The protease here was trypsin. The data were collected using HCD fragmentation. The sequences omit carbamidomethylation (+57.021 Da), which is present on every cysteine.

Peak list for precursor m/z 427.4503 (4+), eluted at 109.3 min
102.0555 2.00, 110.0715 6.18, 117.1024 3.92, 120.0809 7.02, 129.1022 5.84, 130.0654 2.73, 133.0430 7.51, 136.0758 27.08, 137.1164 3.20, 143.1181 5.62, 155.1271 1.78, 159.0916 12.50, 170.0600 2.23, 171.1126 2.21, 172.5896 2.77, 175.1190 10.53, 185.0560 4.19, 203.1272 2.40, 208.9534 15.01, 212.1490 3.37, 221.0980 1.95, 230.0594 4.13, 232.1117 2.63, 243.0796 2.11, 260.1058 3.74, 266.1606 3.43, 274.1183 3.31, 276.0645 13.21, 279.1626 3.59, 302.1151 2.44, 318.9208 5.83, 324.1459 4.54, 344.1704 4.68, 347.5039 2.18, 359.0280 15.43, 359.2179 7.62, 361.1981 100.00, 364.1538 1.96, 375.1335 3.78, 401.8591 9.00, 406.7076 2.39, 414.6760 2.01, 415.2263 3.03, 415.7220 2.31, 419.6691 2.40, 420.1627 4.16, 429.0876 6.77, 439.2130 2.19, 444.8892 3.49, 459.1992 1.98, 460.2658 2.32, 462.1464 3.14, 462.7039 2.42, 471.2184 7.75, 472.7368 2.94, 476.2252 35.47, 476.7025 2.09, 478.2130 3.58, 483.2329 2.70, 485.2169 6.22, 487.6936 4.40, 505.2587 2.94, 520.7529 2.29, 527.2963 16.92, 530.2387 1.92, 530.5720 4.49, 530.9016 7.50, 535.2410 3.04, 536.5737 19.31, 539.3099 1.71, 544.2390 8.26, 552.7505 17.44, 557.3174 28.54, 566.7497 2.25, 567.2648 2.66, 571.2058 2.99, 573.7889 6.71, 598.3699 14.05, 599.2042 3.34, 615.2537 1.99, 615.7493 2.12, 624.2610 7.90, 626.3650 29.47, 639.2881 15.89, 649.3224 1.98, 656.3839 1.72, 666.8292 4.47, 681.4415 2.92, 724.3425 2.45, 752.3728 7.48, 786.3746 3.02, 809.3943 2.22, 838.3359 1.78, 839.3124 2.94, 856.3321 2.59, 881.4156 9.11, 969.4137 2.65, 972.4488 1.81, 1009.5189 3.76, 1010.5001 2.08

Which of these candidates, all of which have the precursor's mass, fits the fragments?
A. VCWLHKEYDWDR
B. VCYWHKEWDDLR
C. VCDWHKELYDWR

Pick C, VCDWHKELYDWR. b and y ion matches: 6 for A, 5 for B and 17 for C.

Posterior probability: 99%
Matched peaks: 361.1981 = y2; 476.2252 = y3; 136.0758 = imm(Y); 536.5737 = y11(3+); 639.2881 = y4; 276.0645 = int CD; 159.0916 = imm(W); 175.1190 = y1; 881.4156 = y6; 133.0430 = imm(C(cam)); 752.3728 = y5; 573.7889 = y8(2+); 110.0715 = imm(H); 344.1704 = y2-NH3; 324.1459 = int WH; 666.8292 = y9(2+); 375.1335 = b3; 1009.5189 = y7; 260.1058 = b2; 478.2130 = b7(2+); 444.8892 = y9(3+); 266.1606 = int HK; 599.2042 = int CDWH; 274.1183 = int DW-CO; 462.1464 = int CDW; 505.2587 = y7(2+); 172.5896 = y2-NH3(2+); 483.2329 = y10(3+); 567.2648 = int DWHK; 232.1117 = a2; 724.3425 = y10(2+); 302.1151 = int DW; 102.0555 = imm(E); 459.1992 = y3-NH3